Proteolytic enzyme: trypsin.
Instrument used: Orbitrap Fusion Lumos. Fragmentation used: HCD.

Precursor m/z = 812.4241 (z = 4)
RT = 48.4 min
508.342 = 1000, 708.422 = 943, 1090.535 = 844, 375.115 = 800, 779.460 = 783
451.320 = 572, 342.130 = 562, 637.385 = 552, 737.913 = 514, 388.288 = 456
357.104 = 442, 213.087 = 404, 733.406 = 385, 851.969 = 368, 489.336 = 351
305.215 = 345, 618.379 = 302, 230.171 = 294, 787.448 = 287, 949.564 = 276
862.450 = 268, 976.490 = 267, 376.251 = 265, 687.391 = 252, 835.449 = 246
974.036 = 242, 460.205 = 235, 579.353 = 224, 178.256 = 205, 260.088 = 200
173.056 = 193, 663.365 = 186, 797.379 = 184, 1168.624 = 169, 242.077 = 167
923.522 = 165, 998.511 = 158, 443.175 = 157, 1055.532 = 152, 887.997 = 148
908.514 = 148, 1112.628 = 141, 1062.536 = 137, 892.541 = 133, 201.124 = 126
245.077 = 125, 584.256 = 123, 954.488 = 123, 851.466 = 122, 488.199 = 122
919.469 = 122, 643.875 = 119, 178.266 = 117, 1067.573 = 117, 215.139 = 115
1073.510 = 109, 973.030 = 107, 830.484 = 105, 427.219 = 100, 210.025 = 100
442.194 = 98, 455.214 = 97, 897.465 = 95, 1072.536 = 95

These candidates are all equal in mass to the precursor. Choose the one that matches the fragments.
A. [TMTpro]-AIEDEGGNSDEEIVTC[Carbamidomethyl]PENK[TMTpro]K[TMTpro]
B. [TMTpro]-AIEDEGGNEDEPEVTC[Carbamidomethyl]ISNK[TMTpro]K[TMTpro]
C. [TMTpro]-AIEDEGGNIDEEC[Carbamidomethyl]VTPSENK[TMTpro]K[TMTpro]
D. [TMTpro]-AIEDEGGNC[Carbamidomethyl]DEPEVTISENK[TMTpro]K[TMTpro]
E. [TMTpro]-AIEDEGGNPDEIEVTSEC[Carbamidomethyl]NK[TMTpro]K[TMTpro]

The peptide is [TMTpro]-AIEDEGGNPDEIEVTSEC[Carbamidomethyl]NK[TMTpro]K[TMTpro] (E). A count of matched b and y ions gives 9 for A, 10 for B, 9 for C, 9 for D and 17 for E.

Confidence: confident
Fragment assignments: {"451.32": "y1", "579.35": "y4++", "643.88": "y5++", "687.39": "y6++", "737.91": "y7++", "787.45": "y8++", "851.97": "y9++", "908.51": "y10++", "973.03": "y11++", "376.25": "b1", "489.34": "b2", "618.38": "b3", "733.41": "b4", "862.45": "b5", "919.47": "b6", "976.49": "b7", "1090.54": "b8", "1073.51": "b8-NH3", "1062.54": "a8", "342.13": "internal-PDE", "455.21": "internal-PDEI", "584.26": "internal-PDEIE", "305.22": "tag ion"}